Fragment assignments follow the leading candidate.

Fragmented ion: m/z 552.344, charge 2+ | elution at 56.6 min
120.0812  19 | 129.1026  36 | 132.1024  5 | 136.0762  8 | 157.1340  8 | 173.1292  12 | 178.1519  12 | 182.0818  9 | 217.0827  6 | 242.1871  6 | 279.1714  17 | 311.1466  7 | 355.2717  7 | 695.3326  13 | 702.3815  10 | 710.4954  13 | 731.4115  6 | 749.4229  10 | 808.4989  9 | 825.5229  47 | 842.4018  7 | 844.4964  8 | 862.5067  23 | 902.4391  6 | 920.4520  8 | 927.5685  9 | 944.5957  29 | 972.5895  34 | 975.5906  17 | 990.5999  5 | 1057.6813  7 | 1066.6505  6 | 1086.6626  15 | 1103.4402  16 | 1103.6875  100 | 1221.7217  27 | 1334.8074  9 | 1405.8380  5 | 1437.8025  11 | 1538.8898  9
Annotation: 132.1024 = y1+ | 279.1714 = y2+ | 749.4229 = y6+ | 862.5067 = y7+ | 975.5906 = y8+ | 242.1871 = b2+ | 355.2717 = b3+ | 710.4954 = b6+ | 825.5229 = b7+ | 972.5895 = b8+ | 731.4115 = y6-H2O+ | 844.4964 = y7-H2O+ | 808.4989 = b7-NH3+ | 944.5957 = a8+ | 1103.6875 = p+ | 120.0812 = imm(F)
Candidate sequences:
- KLLKQVDFL (99%)
Theoretical neutral mass: 1102.6750 Da | Backbone bonds with an ion: 6 of 8 | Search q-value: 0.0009 | Species: Homo sapiens | Measured neutral mass: 1102.673 Da

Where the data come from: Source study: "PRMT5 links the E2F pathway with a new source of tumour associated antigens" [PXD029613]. Material from Homo sapiens was analysed. Protease treatment was omitted before the peptides were measured. The mass spectrometer was Orbitrap Fusion Lumos.